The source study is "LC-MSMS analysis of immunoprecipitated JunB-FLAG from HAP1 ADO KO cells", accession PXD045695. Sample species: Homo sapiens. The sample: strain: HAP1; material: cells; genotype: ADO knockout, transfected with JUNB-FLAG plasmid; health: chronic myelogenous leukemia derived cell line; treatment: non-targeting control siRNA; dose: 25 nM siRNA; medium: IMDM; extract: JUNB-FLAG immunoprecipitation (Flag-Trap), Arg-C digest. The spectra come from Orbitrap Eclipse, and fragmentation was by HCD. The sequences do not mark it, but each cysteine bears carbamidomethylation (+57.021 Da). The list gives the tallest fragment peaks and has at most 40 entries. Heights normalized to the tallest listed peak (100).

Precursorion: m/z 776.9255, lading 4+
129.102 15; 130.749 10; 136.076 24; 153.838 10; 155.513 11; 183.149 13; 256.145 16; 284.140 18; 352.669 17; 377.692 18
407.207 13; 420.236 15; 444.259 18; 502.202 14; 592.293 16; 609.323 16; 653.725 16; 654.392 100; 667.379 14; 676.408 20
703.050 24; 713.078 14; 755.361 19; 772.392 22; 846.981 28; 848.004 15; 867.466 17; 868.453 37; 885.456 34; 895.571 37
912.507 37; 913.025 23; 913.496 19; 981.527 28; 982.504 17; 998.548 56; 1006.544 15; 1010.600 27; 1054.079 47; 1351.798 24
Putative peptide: QVMLHYLLPWMNNIELVDLKPLPTAR
Confidence: probable
Alternative assignments: none
Chemical formula: C144H230N36O36S2 | Monoisotopic mass: 3103.6715 Da | Bonds covered: 11 of 25 | Source protein: Protein furry homolog-like (FRYL, O94915) | Position in protein: 1303-1328 | Precursor neutral mass: 3103.673 Da
Fragment matches:
mz,ion
444.259,y4
654.392,y6
895.571,y8
1010.600,y9
1351.798,y12
676.408,y12^2+
846.981,y15^2+
912.507,y16^2+
1054.079,y18^2+
703.050,y18^3+
609.323,b5
772.392,b6
885.456,b7
998.548,b8
592.293,b5-NH3
755.361,b6-NH3
377.692,b6-H2O^2+
867.466,b7-H2O
868.453,b7-NH3
981.527,b8-NH3
256.145,internal PW-CO
284.140,internal PW
136.076,Y immonium